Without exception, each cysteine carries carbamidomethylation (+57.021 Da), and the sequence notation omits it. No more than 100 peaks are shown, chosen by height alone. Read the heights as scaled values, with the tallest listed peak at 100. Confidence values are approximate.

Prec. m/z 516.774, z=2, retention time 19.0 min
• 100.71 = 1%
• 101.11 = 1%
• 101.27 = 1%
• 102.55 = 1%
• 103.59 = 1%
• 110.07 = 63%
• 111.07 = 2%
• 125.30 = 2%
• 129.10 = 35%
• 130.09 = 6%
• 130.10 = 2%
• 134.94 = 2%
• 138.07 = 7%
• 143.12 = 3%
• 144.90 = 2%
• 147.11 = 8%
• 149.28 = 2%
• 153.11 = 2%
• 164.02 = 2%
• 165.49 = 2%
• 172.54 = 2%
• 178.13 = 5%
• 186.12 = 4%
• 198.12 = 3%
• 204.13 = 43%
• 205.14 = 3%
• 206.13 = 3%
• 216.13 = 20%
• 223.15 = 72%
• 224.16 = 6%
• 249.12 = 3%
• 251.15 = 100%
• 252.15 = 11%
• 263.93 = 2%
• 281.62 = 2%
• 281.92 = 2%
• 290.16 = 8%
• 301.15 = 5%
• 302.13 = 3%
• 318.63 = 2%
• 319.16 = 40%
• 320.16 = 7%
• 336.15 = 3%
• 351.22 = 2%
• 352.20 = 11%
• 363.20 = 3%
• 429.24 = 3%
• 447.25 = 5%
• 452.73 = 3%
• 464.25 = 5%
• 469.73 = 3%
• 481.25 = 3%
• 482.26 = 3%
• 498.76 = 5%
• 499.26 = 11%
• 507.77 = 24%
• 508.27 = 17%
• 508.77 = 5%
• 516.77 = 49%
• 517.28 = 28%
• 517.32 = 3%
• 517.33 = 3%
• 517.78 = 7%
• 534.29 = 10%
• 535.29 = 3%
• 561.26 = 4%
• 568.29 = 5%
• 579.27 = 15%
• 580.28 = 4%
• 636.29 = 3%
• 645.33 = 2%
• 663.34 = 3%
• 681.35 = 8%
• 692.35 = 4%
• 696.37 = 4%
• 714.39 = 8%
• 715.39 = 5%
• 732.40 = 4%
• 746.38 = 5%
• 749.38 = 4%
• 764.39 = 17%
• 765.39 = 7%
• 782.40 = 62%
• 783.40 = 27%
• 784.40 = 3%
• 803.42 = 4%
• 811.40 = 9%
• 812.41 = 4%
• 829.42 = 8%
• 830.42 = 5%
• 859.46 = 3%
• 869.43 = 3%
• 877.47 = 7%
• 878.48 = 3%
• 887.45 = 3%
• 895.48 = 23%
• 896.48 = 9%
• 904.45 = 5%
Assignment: HLTFSKDGK
Confidence: confident
Modified residues: none | Molecular formula: C46H73N13O14 | Monoisotopic mass: 1031.5400 Da | Intensity explained: 86% | Backbone bonds with an ion: 8 of 8 | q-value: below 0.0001 | From protein: 6-phosphogluconolactonase (Fjoh_2451, A5FH49) | Protein positions: 219-227 | Taxon: Flavobacterium johnsoniae | Stretches of unproven order: none
Labelled peaks: 101.11 is immonium K, 110.07 is immonium H, 111.07 is immonium H isotope, 129.10 is y1-H2O, 130.09 is y1-NH3, 130.10 is y1-H2O isotope, 147.11 is y1, 186.12 is y2-H2O, 198.12 is int(SK-H2O), 204.13 is y2, 205.14 is y2 isotope, 216.13 is int(SK), 223.15 is a2, 224.16 is a2 isotope, 249.12 is int(TF), 251.15 is b2, 252.15 is b2 isotope, 301.15 is y3-H2O, 302.13 is y3-NH3, 319.16 is y3, 320.16 is y3 isotope, 336.15 is int(TFS), 352.20 is b3, 363.20 is int(FSK), 429.24 is y4-H2O, 447.25 is y4, 464.25 is int(TFSK), 481.25 is b4-H2O, 499.26 is b4, 507.77 is parent-H2O++, 508.27 is parent-H2O++ isotope, 508.77 is parent-H2O++ 2nd isotope, 516.77 is parent++, 517.28 is parent++ isotope, 517.78 is parent++ 2nd isotope, 534.29 is y5, 535.29 is y5 isotope, 568.29 is b5-H2O, 663.34 is y6-H2O, 681.35 is y6, 696.37 is b6-H2O, 714.39 is b6, 715.39 is b6 isotope, 764.39 is y7-H2O, 765.39 is y7-H2O isotope, 782.40 is y7, 783.40 is y7 isotope, 784.40 is y7 2nd isotope, 811.40 is b7-H2O, 812.41 is b7-H2O isotope, 829.42 is b7, 830.42 is b7 isotope, 877.47 is y8-H2O, 878.48 is y8-H2O isotope, 895.48 is y8, 896.48 is y8 isotope

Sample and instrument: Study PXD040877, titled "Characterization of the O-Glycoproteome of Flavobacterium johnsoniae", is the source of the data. In terms of species, the sample is from Flavobacterium johnsoniae UW101. Conditions of this sample: strain: UW101; material: soluble fraction; extract: SDS-PAGE gel bands, trypsin digest. Peptides were produced with trypsin as the protease. Note that the instrument was Orbitrap Fusion Lumos.